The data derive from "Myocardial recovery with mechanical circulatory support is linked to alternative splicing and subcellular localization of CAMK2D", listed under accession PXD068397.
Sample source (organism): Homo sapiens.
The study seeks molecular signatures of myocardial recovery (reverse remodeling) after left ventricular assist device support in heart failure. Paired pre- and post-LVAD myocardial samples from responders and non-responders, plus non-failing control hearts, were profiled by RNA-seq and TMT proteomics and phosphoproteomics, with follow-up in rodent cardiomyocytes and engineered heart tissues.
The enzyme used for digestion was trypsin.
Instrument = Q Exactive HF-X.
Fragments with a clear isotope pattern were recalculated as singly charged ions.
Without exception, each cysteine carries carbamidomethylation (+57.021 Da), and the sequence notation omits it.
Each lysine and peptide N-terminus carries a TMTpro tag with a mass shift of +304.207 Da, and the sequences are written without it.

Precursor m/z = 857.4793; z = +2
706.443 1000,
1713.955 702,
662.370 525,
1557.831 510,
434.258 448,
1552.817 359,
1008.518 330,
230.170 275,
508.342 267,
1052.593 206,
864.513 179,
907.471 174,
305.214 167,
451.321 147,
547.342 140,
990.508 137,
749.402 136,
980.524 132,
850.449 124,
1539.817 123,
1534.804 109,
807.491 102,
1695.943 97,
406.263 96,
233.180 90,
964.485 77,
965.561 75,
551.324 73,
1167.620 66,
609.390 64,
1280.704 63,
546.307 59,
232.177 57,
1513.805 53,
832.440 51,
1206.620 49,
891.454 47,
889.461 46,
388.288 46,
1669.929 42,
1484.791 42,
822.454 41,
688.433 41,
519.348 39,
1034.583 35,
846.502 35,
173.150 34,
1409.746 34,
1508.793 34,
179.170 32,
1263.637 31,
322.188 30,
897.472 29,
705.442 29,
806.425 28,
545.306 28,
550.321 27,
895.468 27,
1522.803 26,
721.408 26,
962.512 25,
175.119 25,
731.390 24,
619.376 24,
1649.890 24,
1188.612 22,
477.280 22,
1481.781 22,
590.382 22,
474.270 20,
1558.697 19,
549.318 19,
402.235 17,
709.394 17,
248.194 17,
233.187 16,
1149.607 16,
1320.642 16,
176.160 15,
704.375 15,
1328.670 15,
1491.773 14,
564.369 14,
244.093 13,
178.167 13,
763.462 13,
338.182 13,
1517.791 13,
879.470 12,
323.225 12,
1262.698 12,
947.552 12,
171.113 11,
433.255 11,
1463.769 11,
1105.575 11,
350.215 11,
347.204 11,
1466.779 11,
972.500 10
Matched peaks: 451.32 (y1 +K), 508.34 (y2 +G), 609.39 (y3 +T), 706.44 (y4 +P), 807.49 (y5 +T), 864.51 (y6 +G), 965.56 (y7 +T), 1052.59 (y8 +S), 1167.62 (y9 +D), 1280.70 (y10 +L), 434.26 (b1 +E), 547.34 (b2 +L), 662.37 (b3 +D), 749.40 (b4 +S), 850.45 (b5 +T), 907.47 (b6 +G), 1008.52 (b7 +T), 1105.58 (b8 +P), 1206.62 (b9 +T), 1263.64 (b10 +G), 688.43 (y4-H2O), 846.50 (y6-H2O), 947.55 (y7-H2O), 1034.58 (y8-H2O), 1149.61 (y9-H2O), 1262.70 (y10-H2O), 731.39 (b4-H2O), 832.44 (b5-H2O), 889.46 (b6-H2O), 990.51 (b7-H2O), 1188.61 (b9-H2O), 406.26 (a1), 519.35 (a2), 721.41 (a4), 822.45 (a5), 879.47 (a6), 980.52 (a7), 1713.96 (precursor), 305.21 (tag ion)
Possible identities:
  ELDSTGTPTGK | very strong
Modifications: only the fixed ones | Chemical formula: C61[13C]14H126N14[15N]4O26 | Mass error: -0.1 ppm | Intensity explained: 66% | Backbone bonds with an ion: 10 of 10 | Observed mass: 1712.944 Da